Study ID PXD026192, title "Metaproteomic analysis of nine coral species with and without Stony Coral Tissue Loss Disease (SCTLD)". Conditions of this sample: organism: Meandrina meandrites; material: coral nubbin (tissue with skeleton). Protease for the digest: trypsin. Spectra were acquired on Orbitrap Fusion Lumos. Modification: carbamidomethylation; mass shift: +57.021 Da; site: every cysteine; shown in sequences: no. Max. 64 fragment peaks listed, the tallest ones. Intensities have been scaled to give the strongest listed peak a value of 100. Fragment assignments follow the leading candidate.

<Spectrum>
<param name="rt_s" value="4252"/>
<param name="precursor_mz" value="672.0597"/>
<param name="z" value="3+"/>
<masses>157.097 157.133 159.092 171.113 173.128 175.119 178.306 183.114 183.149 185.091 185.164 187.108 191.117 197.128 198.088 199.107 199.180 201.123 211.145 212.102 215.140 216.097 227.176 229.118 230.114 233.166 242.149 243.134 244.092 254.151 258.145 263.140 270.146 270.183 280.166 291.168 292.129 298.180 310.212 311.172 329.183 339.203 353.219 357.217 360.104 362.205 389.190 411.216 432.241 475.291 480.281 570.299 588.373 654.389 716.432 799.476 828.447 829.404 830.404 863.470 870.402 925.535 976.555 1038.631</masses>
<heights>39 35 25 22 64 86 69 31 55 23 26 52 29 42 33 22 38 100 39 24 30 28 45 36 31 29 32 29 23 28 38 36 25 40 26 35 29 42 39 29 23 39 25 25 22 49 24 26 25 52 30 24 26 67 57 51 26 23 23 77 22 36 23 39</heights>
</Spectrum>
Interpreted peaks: 291.168 (y_3 +GSK); 362.205 (y_4 +A); 475.291 (y_5 +L); 588.373 (y_6 +L); 716.432 (y_7 +Q); 863.470 (y_8 +M[+15.9949]); 432.241 (y_8^2); 976.555 (y_9 +I); 171.113 (b_2 +LG); 925.535 (b_10); 1038.631 (b_11 +L); 799.476 (y_8-64); 353.219 (b_4-18)
Candidates, best first:
* LGISPIVTSGLIM[+15.9949]QLLAGSK (high)
Formula: C90H160N22O27S
Monoisotopic mass: 2013.1544 Da
Error: +1.4 ppm
Backbone bonds with an ion: 9 of 19
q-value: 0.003
Measured neutral mass: 2013.157 Da
Stretches of unproven order: L1-G2, I3-G10, G18-K20